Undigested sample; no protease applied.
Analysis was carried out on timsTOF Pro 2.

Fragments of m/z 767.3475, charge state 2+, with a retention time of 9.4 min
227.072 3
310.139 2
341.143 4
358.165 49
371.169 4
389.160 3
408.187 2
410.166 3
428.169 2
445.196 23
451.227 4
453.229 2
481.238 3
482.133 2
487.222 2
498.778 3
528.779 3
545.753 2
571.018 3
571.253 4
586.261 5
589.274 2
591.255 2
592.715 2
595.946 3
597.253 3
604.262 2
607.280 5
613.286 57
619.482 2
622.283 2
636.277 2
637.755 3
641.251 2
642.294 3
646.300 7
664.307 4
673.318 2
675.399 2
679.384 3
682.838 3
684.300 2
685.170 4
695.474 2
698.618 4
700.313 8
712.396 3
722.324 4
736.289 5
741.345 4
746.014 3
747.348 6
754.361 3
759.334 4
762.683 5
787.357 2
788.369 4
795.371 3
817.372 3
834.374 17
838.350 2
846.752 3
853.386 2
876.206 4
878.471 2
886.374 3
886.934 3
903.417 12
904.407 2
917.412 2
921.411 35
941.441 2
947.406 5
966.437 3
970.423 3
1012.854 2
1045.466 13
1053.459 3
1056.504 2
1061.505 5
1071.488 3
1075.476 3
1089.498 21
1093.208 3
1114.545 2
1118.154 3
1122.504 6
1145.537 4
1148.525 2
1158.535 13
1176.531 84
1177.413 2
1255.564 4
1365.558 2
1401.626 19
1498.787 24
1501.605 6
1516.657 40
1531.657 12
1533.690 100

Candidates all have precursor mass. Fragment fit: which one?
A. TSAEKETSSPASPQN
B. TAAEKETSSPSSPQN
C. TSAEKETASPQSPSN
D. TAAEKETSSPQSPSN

Option A.

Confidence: almost certain
Annotation: {"358.165": "y3", "445.196": "y4", "613.286": "y6", "700.313": "y7", "787.357": "y8", "1145.537": "y11", "673.318": "y13(2+)", "389.160": "b4", "646.300": "b6", "747.348": "b7", "834.374": "b8", "921.411": "b9", "1089.498": "b11", "1176.531": "b12", "1401.626": "b14", "341.143": "y3-NH3", "428.169": "y4-NH3", "664.307": "y13-H2O(2+)", "817.372": "b8-NH3", "903.417": "b9-H2O", "904.407": "b9-NH3", "1071.488": "b11-H2O", "1158.535": "b12-H2O", "1255.564": "b13-H2O", "1061.505": "a11", "1148.525": "a12", "1533.690": "precursor", "481.238": "internal-PASPQ"}